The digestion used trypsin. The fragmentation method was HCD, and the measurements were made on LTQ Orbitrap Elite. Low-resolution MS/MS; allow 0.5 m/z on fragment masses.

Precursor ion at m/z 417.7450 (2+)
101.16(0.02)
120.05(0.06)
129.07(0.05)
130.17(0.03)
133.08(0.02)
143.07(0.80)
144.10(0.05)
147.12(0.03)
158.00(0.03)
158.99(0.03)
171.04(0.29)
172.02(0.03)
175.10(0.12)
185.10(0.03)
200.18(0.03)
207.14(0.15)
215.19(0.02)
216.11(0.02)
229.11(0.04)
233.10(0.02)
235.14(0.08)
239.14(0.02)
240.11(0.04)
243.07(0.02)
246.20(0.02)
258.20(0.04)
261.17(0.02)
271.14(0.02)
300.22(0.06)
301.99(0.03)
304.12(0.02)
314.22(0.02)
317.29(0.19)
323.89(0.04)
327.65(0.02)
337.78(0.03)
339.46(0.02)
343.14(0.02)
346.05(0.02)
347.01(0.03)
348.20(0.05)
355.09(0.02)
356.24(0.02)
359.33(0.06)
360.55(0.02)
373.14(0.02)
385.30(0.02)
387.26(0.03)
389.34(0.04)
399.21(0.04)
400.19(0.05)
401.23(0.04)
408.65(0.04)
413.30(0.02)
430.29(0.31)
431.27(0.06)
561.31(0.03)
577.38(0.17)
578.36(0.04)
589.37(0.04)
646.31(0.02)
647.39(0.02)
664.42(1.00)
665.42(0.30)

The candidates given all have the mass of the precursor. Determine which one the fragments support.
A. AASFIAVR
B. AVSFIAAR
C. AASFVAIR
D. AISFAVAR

Choose B, AVSFIAAR. How many b and y ions match? 4 for A, 10 for B, 4 for C and 4 for D.

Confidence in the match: 99%
What each peak is:
immonium F 120.05
a2 143.07
b2 171.04
y1 175.10
y2-NH3 229.11
b3-H2O 240.11
y2 246.20
b3 258.20
y3-NH3 300.22
y3 317.29
b4-H2O 387.26
y4 430.29
y4 iso1 431.27
y5 577.38
y5 iso1 578.36
b6 589.37
y6 664.42
y6 iso1 665.42